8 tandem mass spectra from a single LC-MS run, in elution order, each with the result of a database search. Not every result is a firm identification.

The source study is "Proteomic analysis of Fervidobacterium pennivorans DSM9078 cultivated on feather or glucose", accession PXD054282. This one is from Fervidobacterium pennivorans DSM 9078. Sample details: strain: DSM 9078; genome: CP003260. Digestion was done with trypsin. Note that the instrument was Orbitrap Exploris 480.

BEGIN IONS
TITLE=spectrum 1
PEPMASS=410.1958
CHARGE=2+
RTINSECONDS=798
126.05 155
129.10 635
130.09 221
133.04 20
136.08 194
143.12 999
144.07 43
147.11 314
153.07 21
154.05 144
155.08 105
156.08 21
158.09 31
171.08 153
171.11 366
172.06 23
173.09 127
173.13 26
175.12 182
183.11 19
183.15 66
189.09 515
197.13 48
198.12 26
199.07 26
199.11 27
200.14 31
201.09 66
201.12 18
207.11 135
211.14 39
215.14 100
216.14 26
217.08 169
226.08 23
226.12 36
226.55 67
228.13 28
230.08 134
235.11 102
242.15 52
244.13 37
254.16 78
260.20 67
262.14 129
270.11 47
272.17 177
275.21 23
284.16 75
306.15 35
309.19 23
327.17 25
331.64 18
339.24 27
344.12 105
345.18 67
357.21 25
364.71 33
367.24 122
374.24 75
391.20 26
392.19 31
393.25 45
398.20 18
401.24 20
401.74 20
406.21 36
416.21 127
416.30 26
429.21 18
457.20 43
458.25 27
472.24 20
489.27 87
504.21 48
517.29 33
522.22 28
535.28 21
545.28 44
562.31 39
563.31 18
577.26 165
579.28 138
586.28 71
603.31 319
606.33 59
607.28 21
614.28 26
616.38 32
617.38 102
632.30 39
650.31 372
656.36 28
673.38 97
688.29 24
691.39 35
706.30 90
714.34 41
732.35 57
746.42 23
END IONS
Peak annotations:
* 129.10 = y1-18
* 130.09 = y1-17
* 147.11 = y1
* 189.09 = a2
* 199.07 = b2-18
* 217.08 = b2
* 260.20 = y2
* 344.12 = int NDN
* 357.21 = y3-17
* 374.24 = y3
* 457.20 = int NDNL
* 472.24 = y4-17
* 489.27 = y4
* 586.28 = y5-17
* 603.31 = y5
* 714.34 = y6-18
* 732.35 = y6
Plausible peptides:
- SENDNLK (prob. 0.95)

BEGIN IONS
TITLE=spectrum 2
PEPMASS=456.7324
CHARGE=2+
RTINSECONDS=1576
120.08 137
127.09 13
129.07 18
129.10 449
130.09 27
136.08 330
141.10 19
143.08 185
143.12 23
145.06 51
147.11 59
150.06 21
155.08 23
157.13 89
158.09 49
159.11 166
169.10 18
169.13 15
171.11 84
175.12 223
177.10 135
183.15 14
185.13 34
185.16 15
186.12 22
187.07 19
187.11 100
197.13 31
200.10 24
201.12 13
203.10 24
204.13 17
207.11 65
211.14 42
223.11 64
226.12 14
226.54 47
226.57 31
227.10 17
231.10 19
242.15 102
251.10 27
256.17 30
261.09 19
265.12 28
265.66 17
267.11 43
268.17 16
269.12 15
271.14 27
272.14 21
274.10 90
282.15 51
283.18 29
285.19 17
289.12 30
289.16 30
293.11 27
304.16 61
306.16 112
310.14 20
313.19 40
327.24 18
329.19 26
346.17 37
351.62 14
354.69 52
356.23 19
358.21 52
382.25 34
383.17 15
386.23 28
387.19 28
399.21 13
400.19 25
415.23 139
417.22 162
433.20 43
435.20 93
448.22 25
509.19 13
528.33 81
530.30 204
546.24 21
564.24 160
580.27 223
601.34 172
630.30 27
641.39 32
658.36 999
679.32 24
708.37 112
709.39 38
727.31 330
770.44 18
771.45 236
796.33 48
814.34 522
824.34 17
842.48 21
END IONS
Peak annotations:
* 120.08 = F immonium
* 158.09 = y1-17
* 175.12 = y1
* 177.10 = a2
* 304.16 = y2
* 346.17 = y5-17^2+
* 354.69 = y5^2+
* 448.22 = prec-17^2+
* 580.27 = y4
* 708.37 = y5
Plausible peptides:
- GFKFEER (prob. 0.75)
- something unlisted (prob. 0.25)
Looks chimeric with: AALGAIQNR (2+), giving b2 143.08, b3 256.17, y2 289.16, b4 313.19, y3 417.22, y4 530.30, y5 601.34, y6 658.36, y7 771.45, y8 842.48

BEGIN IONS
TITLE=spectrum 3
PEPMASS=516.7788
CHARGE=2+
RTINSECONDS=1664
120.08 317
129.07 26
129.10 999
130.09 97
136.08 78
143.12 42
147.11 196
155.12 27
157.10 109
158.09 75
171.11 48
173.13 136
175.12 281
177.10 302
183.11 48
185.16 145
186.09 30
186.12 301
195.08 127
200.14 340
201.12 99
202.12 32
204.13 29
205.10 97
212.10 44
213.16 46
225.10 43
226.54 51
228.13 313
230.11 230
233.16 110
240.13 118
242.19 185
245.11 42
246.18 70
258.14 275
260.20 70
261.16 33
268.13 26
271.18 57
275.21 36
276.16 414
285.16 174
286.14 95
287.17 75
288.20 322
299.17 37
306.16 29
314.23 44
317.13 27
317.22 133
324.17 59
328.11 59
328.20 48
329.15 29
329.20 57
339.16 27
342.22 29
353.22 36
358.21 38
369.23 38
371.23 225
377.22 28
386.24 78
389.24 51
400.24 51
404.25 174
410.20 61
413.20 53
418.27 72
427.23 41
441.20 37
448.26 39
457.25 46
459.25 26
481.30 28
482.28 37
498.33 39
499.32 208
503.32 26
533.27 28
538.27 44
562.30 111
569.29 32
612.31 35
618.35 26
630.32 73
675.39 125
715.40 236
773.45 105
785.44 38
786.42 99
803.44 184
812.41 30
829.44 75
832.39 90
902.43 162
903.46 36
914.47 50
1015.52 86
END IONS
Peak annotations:
* 129.10 = y1-18
* 130.09 = y1-17
* 147.11 = y1
* 202.12 = a2
* 212.10 = b2-18
* 230.11 = b2
* 246.18 = y2
* 377.22 = y3
* 448.26 = y4
* 562.30 = y5
* 675.39 = y6
* 786.42 = y7-17
* 803.44 = y7
* 914.47 = y8-17
Plausible peptides:
- TQQINAMVK (prob. 0.90)
Looks chimeric with: VIVSHIGTNPETQR (3+), giving y1 175.12, b2 213.16, y4 533.27, y5 630.32, y8 902.43, y9 1015.52

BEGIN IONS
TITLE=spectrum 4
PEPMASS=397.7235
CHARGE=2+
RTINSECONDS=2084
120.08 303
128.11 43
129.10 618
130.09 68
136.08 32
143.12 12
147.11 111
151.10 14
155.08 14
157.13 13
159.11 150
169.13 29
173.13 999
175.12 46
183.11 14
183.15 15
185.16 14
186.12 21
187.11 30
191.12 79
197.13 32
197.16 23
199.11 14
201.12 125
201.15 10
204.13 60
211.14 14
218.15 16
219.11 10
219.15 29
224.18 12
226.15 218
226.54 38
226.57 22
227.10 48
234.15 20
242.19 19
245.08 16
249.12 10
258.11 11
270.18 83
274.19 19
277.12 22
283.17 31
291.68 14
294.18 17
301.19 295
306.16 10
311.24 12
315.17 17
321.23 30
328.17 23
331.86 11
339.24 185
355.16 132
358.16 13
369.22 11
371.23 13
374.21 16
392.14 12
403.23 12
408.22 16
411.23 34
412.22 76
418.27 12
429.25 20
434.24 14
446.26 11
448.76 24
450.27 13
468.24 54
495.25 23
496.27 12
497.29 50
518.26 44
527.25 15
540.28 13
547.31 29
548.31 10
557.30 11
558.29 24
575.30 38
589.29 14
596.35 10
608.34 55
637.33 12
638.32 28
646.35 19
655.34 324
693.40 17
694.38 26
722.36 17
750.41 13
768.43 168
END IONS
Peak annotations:
* 120.08 = F immonium
* 129.10 = y1-18
* 130.09 = y1-17
* 147.11 = y1
* 159.11 = a2
* 187.11 = b2
* 294.18 = y2
* 408.22 = y3
* 495.25 = y4
* 608.34 = y5
Plausible peptides:
- SVISNFK (prob. 0.75)
- something unlisted (prob. 0.25)
Looks chimeric with: SLPKLPEQPGK (3+), giving b2 201.12, y2 204.13, y3 301.19, y4 429.25, y5 558.29, y6 655.34, y7 768.43

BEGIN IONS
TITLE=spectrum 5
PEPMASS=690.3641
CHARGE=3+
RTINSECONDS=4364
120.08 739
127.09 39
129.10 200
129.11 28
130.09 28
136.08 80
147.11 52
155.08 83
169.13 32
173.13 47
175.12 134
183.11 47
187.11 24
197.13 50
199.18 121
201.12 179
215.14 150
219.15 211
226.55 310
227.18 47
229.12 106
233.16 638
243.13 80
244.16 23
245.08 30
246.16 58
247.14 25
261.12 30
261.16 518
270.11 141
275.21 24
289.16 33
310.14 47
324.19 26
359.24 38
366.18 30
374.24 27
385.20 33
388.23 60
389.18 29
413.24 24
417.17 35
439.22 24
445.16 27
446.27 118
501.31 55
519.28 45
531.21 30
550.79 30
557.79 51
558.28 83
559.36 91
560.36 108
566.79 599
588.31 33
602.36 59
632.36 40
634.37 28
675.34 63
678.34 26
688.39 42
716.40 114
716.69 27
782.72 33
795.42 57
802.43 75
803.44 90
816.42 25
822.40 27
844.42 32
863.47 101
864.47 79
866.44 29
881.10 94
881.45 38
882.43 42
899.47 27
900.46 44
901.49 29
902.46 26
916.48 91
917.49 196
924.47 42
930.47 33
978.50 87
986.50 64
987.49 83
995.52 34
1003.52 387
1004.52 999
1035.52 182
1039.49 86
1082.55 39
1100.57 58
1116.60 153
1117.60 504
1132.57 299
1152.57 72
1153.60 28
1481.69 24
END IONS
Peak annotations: none made
Plausible peptides: unknown
A peptide near this m/z would explain some peaks: FLISNNEISLAR (2+), giving y1 175.12, y2 246.16, b2 261.16, y3 359.24, b3 374.24, y4 446.27, y8 916.48, y9 1003.52, y10 1116.60

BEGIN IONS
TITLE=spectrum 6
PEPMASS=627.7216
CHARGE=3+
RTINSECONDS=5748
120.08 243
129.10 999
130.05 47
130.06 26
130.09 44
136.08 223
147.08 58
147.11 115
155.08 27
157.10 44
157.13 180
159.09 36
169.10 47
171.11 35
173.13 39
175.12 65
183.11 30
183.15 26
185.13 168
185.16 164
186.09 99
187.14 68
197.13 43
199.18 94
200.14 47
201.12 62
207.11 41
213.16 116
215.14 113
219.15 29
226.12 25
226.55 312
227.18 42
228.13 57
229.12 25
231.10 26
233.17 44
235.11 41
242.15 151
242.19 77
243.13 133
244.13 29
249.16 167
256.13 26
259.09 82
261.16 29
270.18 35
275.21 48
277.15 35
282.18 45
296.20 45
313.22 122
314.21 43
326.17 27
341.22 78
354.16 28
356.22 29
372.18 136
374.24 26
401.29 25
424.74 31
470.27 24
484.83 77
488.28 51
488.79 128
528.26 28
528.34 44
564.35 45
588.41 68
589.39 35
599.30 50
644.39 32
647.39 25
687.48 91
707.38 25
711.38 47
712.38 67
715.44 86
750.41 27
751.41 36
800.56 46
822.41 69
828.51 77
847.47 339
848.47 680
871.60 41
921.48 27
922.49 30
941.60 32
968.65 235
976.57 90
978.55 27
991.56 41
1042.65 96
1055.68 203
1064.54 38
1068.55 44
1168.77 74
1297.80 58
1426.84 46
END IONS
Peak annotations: none made
Plausible peptides: unknown
A peptide near this m/z would explain some peaks: IAGVIEEISPAIVSLIKK (3+), giving y1 147.11, b2 185.13, b3 242.15, y2 275.21, b4 341.22, y5 588.41, y6 687.48, b7 712.38, y7 800.56, y8 871.60, y9 968.65, y10 1055.68, y11 1168.77, y12 1297.80

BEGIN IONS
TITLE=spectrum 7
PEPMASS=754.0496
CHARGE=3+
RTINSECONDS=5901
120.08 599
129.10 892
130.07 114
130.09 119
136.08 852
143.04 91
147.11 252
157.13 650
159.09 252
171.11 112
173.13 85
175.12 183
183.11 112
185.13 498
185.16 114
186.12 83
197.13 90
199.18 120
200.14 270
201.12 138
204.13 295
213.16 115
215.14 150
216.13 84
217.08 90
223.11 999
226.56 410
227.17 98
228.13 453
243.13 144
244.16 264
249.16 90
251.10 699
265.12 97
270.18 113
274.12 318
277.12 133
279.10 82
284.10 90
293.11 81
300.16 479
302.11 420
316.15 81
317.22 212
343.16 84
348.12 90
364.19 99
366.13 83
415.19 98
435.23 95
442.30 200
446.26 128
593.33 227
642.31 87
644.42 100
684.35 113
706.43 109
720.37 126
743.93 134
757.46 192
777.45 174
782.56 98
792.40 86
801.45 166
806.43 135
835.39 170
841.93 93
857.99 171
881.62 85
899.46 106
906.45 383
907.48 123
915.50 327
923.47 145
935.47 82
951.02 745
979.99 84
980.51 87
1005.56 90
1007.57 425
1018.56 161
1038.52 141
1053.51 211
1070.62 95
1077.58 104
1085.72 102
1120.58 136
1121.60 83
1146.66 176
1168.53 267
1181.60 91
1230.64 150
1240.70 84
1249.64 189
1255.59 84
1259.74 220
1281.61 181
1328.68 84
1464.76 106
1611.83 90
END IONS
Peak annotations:
* 120.08 = F immonium
* 129.10 = y1-18
* 130.09 = y1-17
* 136.08 = Y immonium
* 147.11 = y1
* 157.13 = a2
* 185.13 = b2
* 186.12 = y2-18
* 204.13 = y2
* 300.16 = b3
* 317.22 = y3
* 348.12 = int DYS-18
* 366.13 = int DYS
* 446.26 = y4
* 593.33 = y5
* 777.45 = y7
* 806.43 = y14^2+
* 899.46 = y16^2+
* 1005.56 = y9
* 1038.52 = y18^2+
* 1120.58 = y10
* 1249.64 = y11
* 1255.59 = b11
* 1464.76 = y13
* 1611.83 = y14
Plausible peptides:
- LADYSVFSKEDVEAIFELGK (prob. 0.99)

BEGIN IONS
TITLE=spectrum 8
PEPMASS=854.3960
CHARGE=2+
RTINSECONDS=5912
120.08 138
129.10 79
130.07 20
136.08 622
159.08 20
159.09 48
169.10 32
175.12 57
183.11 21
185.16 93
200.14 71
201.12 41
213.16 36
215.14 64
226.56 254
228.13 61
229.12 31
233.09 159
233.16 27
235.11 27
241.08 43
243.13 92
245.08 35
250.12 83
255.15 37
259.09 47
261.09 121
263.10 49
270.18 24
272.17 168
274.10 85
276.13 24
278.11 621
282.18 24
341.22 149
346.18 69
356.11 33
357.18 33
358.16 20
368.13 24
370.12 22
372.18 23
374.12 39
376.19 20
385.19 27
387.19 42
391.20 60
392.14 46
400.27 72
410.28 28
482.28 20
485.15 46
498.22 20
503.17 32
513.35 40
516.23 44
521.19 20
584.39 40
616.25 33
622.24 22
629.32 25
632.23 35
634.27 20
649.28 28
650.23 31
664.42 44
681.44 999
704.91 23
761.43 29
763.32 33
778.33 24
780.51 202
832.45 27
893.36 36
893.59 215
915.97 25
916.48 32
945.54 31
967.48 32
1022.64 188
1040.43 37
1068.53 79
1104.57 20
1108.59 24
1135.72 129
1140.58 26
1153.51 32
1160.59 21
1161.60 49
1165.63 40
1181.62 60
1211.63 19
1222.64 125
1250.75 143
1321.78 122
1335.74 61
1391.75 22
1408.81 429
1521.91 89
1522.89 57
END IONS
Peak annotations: none made
Plausible peptides: not identified
A peptide near this m/z would explain some peaks: YNIEEEDFISADLELVPALKPR (3+), giving y1 175.12, y2 272.17, b2 278.11, b3 391.20, y3 400.27, y5 584.39, b5 649.28, y6 681.44, b6 778.33, y7 780.51, b7 893.36, y8 893.59, y9 1022.64, b8 1040.43, y10 1135.72, b9 1153.51, y11 1250.75, y12 1321.78, y14 1521.91